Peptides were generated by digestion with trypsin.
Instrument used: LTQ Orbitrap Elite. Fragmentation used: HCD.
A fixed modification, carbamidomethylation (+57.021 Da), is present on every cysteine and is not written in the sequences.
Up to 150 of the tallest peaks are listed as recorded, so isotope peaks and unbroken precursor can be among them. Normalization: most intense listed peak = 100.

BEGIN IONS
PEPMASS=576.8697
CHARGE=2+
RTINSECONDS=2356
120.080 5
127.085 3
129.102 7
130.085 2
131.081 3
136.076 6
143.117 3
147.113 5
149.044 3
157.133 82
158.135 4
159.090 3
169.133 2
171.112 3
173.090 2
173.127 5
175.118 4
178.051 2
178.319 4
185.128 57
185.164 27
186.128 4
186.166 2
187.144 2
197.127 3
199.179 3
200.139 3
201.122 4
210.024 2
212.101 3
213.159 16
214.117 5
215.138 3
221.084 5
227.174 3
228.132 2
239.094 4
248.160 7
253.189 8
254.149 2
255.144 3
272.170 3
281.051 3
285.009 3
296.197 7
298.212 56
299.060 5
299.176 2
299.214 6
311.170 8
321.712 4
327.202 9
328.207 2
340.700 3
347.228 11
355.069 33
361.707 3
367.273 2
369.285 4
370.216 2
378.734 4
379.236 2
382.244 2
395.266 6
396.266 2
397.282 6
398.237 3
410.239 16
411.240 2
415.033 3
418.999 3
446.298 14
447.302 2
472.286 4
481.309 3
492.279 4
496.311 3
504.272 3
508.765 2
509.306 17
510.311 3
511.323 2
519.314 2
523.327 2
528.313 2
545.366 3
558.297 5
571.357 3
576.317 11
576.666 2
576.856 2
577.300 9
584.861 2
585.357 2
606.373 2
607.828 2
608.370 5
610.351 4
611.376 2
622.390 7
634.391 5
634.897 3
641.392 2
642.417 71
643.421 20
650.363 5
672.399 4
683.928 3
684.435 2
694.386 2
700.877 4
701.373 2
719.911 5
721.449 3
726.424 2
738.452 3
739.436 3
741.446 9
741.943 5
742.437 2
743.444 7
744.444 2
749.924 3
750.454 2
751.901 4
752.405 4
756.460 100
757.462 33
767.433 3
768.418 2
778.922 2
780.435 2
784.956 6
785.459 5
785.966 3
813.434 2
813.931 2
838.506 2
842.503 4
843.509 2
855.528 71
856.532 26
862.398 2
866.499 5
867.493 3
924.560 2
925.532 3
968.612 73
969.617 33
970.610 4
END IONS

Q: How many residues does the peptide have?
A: The peptide has 11 residues.

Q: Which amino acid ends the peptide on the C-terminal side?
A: K (lysine).

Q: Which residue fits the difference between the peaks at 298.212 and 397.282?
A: The step is 99.070; valine (V) has residue mass 99.068 and matches it.

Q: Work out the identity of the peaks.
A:
ion	m/z
y1 +K	147.113
y2 +T	248.160
y3 +V	347.228
y4 +V	446.298
y5 +V	545.366
y6 +P	642.417
y6(2+)	321.712
y7 +N	756.460
y7(2+)	378.734
y8 +V	855.528
y9 +L	968.612
b2 +AI	185.128
b3 +L	298.212
b4 +V	397.282
b5 +N	511.323
b6 +P	608.370
y1-18	129.102
y1-17	130.085
y7-18	738.452
y7-17	739.436
y8-17	838.506
a2	157.133
a4	369.285
PV-28 internal	169.133
VT-28 internal	173.127
LV-28 internal	185.164
PV internal	197.127
IL-28 internal	199.179
VT internal	201.122
NP internal	212.101
LV internal	213.159
VN internal	214.117
IL internal	227.174
PVV internal	296.197
VNP internal	311.170
LVN internal	327.202
PVVV internal	395.266
VNPV internal	410.239
PVVVT internal	496.311
a2 M+1	158.135
LV-28 internal M+1	186.166
b3 M+1	299.214
LVN internal M+1	328.207
y7(2+) M+1	379.236
PVVV internal M+1	396.266
VNPV internal M+1	411.240
y4 M+1	447.302
y6 M+1	643.421
y7 M+1	757.462
y8 M+1	856.532
y9 M+1	969.617

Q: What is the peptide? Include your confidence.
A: AILVNPVVVTK (prob. 0.99)

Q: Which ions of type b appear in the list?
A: b2, b3, b4, b5 and b6.

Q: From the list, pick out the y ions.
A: y1, y2, y3, y4, y5, y6, y7, y8 and y9.